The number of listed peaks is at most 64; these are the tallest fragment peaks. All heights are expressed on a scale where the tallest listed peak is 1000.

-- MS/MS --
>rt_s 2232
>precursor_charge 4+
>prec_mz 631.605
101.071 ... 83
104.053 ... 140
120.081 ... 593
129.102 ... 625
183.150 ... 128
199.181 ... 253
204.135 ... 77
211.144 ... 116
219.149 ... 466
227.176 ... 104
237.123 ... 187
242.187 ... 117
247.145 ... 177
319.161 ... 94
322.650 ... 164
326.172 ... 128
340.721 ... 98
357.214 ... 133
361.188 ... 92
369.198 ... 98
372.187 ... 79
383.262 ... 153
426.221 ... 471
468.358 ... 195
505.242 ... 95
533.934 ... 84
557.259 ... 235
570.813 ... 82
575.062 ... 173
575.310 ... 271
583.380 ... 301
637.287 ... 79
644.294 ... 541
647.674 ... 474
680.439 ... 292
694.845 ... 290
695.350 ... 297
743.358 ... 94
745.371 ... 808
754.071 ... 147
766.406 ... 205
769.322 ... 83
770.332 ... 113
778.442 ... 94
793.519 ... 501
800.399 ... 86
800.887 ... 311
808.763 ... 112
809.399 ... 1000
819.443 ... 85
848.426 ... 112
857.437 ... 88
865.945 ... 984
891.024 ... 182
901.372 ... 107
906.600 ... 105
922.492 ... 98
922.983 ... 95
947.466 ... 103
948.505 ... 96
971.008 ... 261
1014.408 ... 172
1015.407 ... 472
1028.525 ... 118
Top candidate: LLKLDPIIQTGIRDGFVSMGHGR, 99%
Molecular formula: C112H187N33O31S
Cleavages seen: 14 of 22
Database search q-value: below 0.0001
Protein: ParB-like partition protein (Celly_0248, F0RH45)
Residues: 176-198
Observed mass: 2522.391 Da
Stretches of unproven order: K3-L4, G11-D14, G15-F16, H21-R23
Peak identities: imm(Q) at 101.071, imm(M) at 104.053, imm(F) at 120.081, int. PI-CO at 183.150, a_2 at 199.181, int. PI at 211.144, int. FV-CO at 219.149, b_2 at 227.176, int. LK at 242.187, int. FV at 247.145, y_6^2 at 322.650, int. LDP at 326.172, b_6^2 at 340.721, int. KLD at 357.214, y_3 at 369.198, y_7^2 at 372.187, y_4 at 426.221, b_4 at 468.358, y_5 at 557.259, y_21^4 at 575.062, y_21^4 isotope at 575.310, b_5 at 583.380, y_6 at 644.294, y_18^3 at 647.674, b_6 at 680.439, y_13^2 at 694.845, y_13^2 isotope at 695.350, y_7 at 743.358, y_14^2 at 745.371, y_21^3 at 766.406, b_7 at 793.519, y_15-H2O^2 at 800.399, y_15-NH3^2 at 800.887, y_15^2 at 809.399, y_16-NH3^2 at 857.437, y_16^2 at 865.945, b_16^2 at 891.024, b_8 at 906.600, y_17^2 at 922.492, y_9 at 947.466, y_18^2 at 971.008, y_19^2 at 1028.525

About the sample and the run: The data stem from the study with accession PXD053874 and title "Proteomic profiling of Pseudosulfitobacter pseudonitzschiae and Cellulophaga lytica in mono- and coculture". The study covers Cellulophaga lytica and Pseudosulfitobacter pseudonitzschiae. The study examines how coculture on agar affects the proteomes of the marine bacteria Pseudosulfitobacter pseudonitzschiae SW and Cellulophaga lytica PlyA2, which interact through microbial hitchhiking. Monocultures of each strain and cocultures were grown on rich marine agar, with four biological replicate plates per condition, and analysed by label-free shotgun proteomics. Experimental condition: material: cells from agar colonies; medium: RMAR agar (1.2% agar). Digestion enzyme: trypsin. The fragmentation method was HCD, and the measurements were made on Orbitrap Exploris 480.